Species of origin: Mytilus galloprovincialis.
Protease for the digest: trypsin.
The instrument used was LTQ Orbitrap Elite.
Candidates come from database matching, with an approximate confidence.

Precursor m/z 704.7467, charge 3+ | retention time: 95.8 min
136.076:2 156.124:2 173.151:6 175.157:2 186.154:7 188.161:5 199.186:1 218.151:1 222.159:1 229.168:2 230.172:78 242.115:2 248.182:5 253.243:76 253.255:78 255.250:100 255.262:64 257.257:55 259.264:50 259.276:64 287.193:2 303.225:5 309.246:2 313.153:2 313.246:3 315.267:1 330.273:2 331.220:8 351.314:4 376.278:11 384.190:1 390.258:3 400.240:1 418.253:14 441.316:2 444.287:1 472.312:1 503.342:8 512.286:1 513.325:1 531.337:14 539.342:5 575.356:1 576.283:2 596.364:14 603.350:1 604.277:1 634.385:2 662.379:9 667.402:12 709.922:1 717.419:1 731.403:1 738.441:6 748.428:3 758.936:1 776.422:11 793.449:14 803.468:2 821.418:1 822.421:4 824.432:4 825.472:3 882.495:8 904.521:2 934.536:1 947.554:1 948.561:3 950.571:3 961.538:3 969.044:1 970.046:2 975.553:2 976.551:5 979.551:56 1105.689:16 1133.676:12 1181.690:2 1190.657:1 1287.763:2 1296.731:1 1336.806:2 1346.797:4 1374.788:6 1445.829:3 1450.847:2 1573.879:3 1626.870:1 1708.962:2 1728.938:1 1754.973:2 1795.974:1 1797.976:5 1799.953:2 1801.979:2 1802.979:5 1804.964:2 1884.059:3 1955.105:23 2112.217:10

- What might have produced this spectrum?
  (+229.16)-TSLMNK(+229.16)PGSAAGYK(+229.16)
Estimated confidence: 99%

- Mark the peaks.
  * 136.076 = Y immonium
* 230.172 = intact tag
* 242.115 = int(PGS)
* 303.225 = a1
* 313.153 = int(PGSA)
* 331.220 = b1
* 376.278 = y1
* 384.190 = int(PGSAA)
* 390.258 = a2
* 400.240 = b2-H2O
* 418.253 = b2
* 503.342 = a3
* 513.325 = b3-H2O
* 531.337 = b3
* 539.342 = y2
* 596.364 = y3
* 603.350 = int(MNK(+229.16))
* 634.385 = a4
* 662.379 = b4
* 667.402 = y4
* 717.419 = y10-NH3++
* 738.441 = y5
* 748.428 = a5
* 758.936 = b11++
* 776.422 = b5
* 825.472 = y6
* 882.495 = y7
* 961.538 = y8-H2O
* 979.551 = y8
* 1105.689 = a6
* 1133.676 = b6
* 1287.763 = b8
* 1336.806 = y9
* 1346.797 = a9
* 1374.788 = b9
* 1445.829 = b10
* 1450.847 = y10
* 1573.879 = b12
* 2112.217 = precursor

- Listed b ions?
  b1, b2, b3, b4, b5, b6, b8, b9, b10, b11 and b12.

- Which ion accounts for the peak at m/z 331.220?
  The ion b1 accounts for m/z 331.220: the first residue (T), charge 1+.

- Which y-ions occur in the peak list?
  y1, y2, y3, y4, y5, y6, y7, y8, y9 and y10.

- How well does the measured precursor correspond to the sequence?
  m/z (calc) = 704.7412; error = +7.8 ppm.